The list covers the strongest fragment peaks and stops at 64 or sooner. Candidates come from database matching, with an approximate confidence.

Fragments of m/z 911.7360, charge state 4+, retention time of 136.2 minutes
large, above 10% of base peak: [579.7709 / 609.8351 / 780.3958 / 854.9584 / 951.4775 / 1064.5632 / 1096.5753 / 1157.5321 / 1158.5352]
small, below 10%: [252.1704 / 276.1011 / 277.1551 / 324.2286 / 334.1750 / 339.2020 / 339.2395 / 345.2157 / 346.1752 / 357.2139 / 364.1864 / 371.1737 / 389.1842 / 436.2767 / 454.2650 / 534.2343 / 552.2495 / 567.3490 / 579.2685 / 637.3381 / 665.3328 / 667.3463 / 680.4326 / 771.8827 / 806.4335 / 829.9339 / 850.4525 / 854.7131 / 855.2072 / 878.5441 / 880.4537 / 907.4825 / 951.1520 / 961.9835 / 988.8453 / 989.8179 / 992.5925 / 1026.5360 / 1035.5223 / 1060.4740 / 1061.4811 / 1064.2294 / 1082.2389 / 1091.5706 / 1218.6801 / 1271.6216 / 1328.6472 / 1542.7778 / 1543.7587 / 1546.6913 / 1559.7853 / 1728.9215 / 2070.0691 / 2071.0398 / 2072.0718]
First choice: DLKPIILGIRDNPEFYTVPEDSMETIGGVLRR
Est. probability: 0.90
Mods: none
Theoretical neutral mass: 3642.9080 Da
Precursor mass error: +1.9 ppm
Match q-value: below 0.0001
Source protein: Uncharacterized protein (LtaPh_2206691, A0A640KGV0)
Observed mass: 3642.915 Da
Order not fixed by the main ion series: D1-L2, G8-E14, P19-E20, S22-E24, T25-R32
Peak assignments:
  324.2286 int(PII)
  339.2020 b_3-H2O
  339.2395 int(LKP)
  357.2139 b_3
  436.2767 y_8++
  454.2650 b_4
  567.3490 b_5
  609.8351 y_11++
  667.3463 y_12++
  680.4326 b_6
  771.8827 y_14-NH3++
  780.3958 y_14++
  829.9339 y_15++
  854.7131 y_30++++
  854.9584 y_30++++ 13C
  855.2072 y_30++++ 13C2
  880.4537 y_16++
  907.4825 parent-NH3++++
  951.1520 y_25+++
  961.9835 y_17++
  988.8453 y_26+++
  1026.5360 y_27+++
  1035.5223 y_18++
  1064.2294 y_28+++
  1064.5632 y_28+++ 13C
  1096.5753 y_29+++
  1218.6801 y_11
  1542.7778 y_14-NH3
  1559.7853 y_14
  2070.0691 y_18
Probably mixed in: YISMGLPPWAAWC(+57.02)NR (2+), giving b_2 277.1551, b_3 364.1864, b_5 552.2495, b_6 665.3328, y_8 1060.4740, y_9 1157.5321

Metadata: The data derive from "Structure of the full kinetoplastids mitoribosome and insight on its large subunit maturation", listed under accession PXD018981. Species listed for the study: Leishmania tarentolae and Trypanosoma cruzi cruzi. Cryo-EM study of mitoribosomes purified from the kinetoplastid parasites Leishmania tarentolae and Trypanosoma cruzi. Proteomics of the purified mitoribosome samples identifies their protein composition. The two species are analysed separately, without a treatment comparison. Enzymatic digestion was performed using trypsin. The instrument in this experiment was Q Exactive; ions were fragmented by HCD.